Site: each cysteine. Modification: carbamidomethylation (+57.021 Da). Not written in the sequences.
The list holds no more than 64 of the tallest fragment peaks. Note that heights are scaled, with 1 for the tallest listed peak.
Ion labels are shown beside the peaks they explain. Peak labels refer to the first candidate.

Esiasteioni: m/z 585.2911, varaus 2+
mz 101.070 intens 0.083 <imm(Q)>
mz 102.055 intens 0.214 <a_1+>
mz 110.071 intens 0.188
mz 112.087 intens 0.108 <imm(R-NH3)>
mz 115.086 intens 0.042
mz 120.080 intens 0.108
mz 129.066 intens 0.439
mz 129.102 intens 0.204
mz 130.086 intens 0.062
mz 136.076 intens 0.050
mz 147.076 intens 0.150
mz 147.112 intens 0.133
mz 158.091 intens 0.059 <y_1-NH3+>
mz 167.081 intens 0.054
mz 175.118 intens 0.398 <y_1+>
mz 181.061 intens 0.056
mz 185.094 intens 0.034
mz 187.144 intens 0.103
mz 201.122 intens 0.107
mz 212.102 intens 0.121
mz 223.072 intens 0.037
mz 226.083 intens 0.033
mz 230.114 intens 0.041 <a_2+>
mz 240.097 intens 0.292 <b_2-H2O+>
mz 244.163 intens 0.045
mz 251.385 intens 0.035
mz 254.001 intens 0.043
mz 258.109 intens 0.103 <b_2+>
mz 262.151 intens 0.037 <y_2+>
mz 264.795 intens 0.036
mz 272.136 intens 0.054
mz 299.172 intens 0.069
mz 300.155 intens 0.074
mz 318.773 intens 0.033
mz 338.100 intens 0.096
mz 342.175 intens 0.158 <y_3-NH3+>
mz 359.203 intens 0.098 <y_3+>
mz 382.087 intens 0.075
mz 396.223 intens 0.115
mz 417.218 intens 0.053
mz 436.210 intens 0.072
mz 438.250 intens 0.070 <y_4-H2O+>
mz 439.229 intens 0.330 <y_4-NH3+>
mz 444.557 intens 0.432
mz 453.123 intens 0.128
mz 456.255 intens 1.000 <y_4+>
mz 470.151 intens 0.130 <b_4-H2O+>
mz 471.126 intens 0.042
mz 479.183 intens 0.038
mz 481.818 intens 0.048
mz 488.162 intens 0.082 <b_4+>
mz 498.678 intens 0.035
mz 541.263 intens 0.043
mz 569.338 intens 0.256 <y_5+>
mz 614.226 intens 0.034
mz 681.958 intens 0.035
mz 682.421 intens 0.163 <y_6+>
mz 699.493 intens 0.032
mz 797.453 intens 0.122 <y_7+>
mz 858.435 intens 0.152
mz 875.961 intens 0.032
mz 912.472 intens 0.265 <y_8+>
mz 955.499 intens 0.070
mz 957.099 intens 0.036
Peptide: [+42.0106]-SQDDIIPPSR - very strong, 99%
Modified residues: acetylation on the N-terminus
Chemical formula: C49H80N14O19
Calculated mass: 1168.5724 Da
Backbone bonds with an ion: 8 of 9
Protein: Collagen alpha-1(XIV) chain (COL14A1, Q05707)
Measured neutral mass: 1168.568 Da

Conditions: The sample was taken from Homo sapiens. Peptides were produced with trypsin as the protease. The fragmentation method was HCD.